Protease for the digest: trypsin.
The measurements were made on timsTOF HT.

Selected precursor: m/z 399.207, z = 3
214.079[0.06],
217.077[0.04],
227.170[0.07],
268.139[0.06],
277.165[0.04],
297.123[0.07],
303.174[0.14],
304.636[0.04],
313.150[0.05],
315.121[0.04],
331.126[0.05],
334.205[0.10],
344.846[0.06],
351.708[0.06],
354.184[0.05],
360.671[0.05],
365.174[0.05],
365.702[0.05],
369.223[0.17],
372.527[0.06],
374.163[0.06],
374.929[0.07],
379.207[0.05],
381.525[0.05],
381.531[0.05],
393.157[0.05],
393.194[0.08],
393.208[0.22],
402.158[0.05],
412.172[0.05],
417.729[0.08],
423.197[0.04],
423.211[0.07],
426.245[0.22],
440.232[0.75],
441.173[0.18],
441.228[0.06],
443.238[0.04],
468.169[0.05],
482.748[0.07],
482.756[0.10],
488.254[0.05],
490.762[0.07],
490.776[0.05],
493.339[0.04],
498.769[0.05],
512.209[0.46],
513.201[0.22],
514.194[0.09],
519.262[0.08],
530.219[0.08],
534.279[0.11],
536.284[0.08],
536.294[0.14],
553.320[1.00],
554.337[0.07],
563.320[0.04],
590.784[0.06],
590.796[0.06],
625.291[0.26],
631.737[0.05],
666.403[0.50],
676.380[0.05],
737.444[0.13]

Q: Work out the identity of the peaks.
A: 303.174 (y2 +QR), 440.232 (y3 +H), 553.320 (y4 +I), 277.165 (y4++), 666.403 (y5 +I), 737.444 (y6 +A), 369.223 (y6++), 426.245 (y7++ +N), 490.762 (y8++ +E), 534.279 (y9++ +S), 530.219 (b5), 423.211 (y3-NH3), 536.294 (y4-NH3), 417.729 (y7-NH3++), 441.173 (b4-H2O), 512.209 (b5-H2O), 513.201 (b5-NH3), 625.291 (b6-H2O), 393.208 (parent-H2O+++), 331.126 (internal-SEN), 379.207 (internal-IHQ), 402.158 (internal-SENA)

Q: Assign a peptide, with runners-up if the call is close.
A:
* QSENAIIHQR | 0.99

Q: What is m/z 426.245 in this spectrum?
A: That's y7++ at m/z 426.245, in other words the last 7 residues (NAIIHQR), charge 2+.

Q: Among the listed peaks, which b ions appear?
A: b5.